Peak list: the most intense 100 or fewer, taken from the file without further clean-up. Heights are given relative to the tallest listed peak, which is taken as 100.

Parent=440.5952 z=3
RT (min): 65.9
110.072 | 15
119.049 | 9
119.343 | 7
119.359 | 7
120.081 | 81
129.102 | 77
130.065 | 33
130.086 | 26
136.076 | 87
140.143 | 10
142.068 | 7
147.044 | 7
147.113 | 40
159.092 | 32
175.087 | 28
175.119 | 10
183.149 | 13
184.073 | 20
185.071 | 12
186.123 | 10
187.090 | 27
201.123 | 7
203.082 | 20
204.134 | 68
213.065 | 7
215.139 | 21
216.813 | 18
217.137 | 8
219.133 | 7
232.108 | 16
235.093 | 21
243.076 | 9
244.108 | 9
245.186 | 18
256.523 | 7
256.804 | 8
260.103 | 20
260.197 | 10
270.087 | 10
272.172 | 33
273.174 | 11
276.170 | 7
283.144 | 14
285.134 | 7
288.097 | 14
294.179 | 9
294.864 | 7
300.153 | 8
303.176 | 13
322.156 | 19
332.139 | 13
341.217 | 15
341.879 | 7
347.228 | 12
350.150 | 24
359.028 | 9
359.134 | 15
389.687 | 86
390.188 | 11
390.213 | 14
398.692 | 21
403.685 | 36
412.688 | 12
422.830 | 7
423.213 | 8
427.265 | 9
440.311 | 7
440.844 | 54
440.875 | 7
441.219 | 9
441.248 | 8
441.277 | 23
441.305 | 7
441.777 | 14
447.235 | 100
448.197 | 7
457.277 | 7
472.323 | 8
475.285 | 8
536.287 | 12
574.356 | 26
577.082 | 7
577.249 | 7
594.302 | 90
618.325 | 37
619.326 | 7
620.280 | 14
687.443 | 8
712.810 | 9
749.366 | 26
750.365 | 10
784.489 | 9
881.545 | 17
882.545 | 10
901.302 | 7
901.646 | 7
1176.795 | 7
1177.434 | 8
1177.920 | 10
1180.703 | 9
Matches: {"YFKPPIVQSLK": "confident, 99%"}
Mods: none; Chemical formula: C65H102N14O15; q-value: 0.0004; Protein match: Peptidyl-prolyl cis-trans isomerase (A0A0F7SPP4); Residues: 81-91; Protein's organism: Phaffia rhodozyma; Observed mass: 1318.764 Da; Stretches of unproven order: Y1-K3
What each peak is: 136.08 imm(Y), 120.08 imm(F), 129.10 y1-H2O, 147.11 y1, 130.09 y1-NH3, 574.36 y5, 881.55 y8, 283.14 a2, 347.23 y3, 536.29 b4, 882.55 y8 iso1, 260.20 y2, 784.49 y7, 687.44 y6, 475.29 y4, 457.28 y4-H2O

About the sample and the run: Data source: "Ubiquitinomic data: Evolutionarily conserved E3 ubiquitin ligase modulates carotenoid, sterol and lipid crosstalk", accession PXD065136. Sample source (organism): Phaffia rhodozyma. The sample: strain: CBS 6938; material: cells; time: 12 h culture; extract: K-ε-GG ubiquitin remnant peptide enrichment. The digestion used trypsin. The spectra come from Q Exactive HF-X, and fragmentation was by HCD.